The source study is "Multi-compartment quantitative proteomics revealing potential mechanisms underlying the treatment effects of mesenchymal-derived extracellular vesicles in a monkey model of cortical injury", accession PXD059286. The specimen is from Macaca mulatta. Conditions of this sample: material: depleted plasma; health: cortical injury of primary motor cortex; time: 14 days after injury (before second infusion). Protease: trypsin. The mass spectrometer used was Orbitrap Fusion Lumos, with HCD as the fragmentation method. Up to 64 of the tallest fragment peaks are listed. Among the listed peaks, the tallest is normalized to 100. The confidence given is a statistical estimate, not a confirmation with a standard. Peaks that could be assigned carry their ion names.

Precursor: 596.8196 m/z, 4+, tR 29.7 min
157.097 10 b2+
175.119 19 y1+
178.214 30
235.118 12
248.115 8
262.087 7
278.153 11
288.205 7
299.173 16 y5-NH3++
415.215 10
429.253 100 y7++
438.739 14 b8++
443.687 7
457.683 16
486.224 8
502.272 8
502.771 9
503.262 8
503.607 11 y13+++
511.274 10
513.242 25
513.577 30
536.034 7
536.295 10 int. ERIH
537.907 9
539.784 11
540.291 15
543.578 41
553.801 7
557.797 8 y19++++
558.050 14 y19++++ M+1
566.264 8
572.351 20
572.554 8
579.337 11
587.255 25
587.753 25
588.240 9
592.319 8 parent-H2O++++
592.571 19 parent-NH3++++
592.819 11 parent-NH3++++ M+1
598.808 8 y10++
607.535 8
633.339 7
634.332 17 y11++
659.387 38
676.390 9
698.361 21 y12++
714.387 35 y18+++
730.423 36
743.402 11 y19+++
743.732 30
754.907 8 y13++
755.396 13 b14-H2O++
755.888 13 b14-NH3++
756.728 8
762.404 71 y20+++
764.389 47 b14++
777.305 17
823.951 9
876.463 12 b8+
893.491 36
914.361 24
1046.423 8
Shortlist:
* VGSPERIHIQAHSDSRQPLTR | 90%
Chemical formula: C100H166N36O32; Theoretical neutral mass: 2383.2469 Da; Precursor mass error: +1.0 ppm; From protein: Complement C3 (LOC714514, A0A5F7ZKP5); Position in protein: 124-144; Precursor neutral mass: 2383.249 Da
Another precursor seems to contribute: LGQYASPTAKR (2+), giving y5+ 572.351, y6+ 659.387, y7+ 730.423, y8+ 893.491